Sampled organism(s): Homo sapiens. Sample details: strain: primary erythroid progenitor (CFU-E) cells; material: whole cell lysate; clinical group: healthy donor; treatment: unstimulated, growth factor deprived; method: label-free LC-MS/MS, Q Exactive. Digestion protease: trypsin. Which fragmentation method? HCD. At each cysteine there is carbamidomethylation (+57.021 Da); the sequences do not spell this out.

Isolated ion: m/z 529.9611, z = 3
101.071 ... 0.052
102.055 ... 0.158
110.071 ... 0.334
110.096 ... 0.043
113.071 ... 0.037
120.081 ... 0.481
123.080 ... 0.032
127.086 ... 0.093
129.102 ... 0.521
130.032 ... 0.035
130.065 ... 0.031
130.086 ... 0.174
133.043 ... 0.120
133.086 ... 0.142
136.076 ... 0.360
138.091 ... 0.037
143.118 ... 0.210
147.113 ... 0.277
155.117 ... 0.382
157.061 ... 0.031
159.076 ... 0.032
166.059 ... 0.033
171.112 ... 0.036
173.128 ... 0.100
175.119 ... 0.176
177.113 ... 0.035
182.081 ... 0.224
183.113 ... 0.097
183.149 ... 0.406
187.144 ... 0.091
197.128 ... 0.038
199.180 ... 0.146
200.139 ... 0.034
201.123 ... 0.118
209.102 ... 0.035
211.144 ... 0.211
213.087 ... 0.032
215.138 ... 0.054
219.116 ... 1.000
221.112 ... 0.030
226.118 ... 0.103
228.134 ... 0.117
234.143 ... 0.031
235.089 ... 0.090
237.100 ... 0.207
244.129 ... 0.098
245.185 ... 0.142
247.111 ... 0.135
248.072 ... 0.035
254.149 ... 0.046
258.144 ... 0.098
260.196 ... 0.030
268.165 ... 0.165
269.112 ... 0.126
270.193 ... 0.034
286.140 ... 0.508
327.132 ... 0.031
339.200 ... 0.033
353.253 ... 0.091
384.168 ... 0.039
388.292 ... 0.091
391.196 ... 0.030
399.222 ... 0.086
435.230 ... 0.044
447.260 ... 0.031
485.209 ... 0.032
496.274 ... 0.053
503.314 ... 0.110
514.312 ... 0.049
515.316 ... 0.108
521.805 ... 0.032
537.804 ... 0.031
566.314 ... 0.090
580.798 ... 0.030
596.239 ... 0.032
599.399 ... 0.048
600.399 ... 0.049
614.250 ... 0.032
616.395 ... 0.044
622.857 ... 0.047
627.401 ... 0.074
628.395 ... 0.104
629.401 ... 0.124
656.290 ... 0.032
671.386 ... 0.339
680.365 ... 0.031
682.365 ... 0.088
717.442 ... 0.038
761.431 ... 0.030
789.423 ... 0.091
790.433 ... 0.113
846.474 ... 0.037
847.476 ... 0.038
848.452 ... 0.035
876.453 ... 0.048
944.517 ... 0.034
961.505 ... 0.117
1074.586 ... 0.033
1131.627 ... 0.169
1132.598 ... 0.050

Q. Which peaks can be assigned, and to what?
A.
mz,ion
147.113,y1
260.196,y2
388.292,y3
503.314,y4
616.395,y5
717.442,y6
961.505,y8
1074.586,y9
537.804,y9^2
1131.627,y10
566.314,y10^2
622.857,y11^2
671.386,y12^2
247.111,b2
129.102,y1-H2O
130.086,y1-NH3
183.113,b2-CH4SO
219.116,a2
268.165,int. PLG
286.140,int. GID
399.222,int. LGID
496.274,int. PLGID
102.055,Imm-E

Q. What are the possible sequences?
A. M(ox)VPLGIDETIDKLK [firm, 99%]

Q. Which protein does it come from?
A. Bromodomain-containing protein 1 (BRD1, O95696), residues 1006 to 1019.

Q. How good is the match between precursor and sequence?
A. By calculation the m/z is 529.9603, which means an error of +1.6 ppm.